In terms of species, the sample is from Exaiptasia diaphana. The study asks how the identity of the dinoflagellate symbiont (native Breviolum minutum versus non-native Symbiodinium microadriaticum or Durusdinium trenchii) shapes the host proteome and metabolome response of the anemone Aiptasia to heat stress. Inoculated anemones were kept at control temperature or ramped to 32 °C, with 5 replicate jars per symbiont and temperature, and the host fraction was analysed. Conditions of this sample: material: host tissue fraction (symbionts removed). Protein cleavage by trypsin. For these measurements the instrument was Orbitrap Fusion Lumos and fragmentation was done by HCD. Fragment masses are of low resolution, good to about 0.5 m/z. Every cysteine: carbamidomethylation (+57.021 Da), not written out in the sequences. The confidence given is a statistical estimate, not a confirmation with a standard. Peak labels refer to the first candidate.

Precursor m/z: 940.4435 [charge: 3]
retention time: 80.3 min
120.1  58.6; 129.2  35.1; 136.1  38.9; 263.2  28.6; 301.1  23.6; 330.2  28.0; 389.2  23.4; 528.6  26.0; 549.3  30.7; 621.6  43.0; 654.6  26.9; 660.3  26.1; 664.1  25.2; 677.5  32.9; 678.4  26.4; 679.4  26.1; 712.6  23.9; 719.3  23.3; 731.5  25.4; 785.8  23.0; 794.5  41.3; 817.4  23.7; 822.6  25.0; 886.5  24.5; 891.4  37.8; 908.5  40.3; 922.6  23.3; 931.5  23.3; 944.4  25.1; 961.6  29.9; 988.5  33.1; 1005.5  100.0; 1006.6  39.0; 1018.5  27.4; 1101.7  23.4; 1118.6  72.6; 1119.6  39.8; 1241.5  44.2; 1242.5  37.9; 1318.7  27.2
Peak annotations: 120.1 is imm. F, 129.2 is y1-H2O, 136.1 is imm. Y, 389.2 is y3, 528.6 is b8 2+, 549.3 is y4, 621.6 is b10 2+, 660.3 is y11 2+ or y5-NH3, 677.5 is y5, 794.5 is b6, 891.4 is y7, 1005.5 is y8, 1006.6 is y8 isotope, 1101.7 is y9-NH3, 1118.6 is y9, 1119.6 is y9 isotope, 1241.5 is b10, 1242.5 is b10 isotope, 1318.7 is y11
Proposed peptides: {"ERETYDNM(+15.99)ADLFSIINTLQCLEK": 0.99}
Chemical formula: C120H191N31O43S2
Theoretical neutral mass: 2818.3153 Da
Explained intensity: 58%
Cleavages seen: 10 of 22
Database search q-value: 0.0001
Protein match: Vacuolar protein sorting-associated protein 28 homolog (A0A913Y5I8)
Protein's organism: Exaiptasia diaphana
Order not fixed by the main ion series: E1-D6, N7-M8, A9-D10, L11-F12, S13-I14, T17-L18, L21-K23